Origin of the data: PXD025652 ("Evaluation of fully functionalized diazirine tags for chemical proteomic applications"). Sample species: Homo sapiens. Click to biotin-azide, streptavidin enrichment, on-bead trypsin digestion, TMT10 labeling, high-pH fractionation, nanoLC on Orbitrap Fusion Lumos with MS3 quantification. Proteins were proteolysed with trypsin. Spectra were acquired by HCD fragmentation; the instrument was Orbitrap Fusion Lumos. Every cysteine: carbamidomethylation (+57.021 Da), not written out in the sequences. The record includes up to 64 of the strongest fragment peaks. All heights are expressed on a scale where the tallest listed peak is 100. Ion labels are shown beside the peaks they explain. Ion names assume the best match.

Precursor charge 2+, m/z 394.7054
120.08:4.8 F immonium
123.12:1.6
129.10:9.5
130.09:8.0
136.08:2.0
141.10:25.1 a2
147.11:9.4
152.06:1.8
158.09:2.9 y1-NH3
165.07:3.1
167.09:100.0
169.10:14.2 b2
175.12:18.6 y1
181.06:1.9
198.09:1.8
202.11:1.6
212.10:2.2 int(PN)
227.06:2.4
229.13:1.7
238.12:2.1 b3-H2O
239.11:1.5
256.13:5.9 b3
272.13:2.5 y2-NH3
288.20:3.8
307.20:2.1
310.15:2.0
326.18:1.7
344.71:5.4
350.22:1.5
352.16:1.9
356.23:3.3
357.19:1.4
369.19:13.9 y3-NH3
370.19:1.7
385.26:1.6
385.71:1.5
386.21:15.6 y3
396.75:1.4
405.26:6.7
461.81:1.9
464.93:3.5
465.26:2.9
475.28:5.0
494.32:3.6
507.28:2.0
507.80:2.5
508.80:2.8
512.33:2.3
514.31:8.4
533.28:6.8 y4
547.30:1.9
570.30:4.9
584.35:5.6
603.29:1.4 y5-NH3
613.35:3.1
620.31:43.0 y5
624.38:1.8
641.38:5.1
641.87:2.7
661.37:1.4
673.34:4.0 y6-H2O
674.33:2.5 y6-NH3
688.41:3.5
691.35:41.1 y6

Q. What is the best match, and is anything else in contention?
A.
* PASFPNR (0.99)

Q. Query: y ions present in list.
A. y1, y3, y4, y5 and y6.

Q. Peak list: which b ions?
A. b2 and b3.

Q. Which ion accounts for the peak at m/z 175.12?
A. The peak at m/z 175.12 comes from y1, that is, the last residue (R), charge 1+.

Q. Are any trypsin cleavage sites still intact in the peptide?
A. None.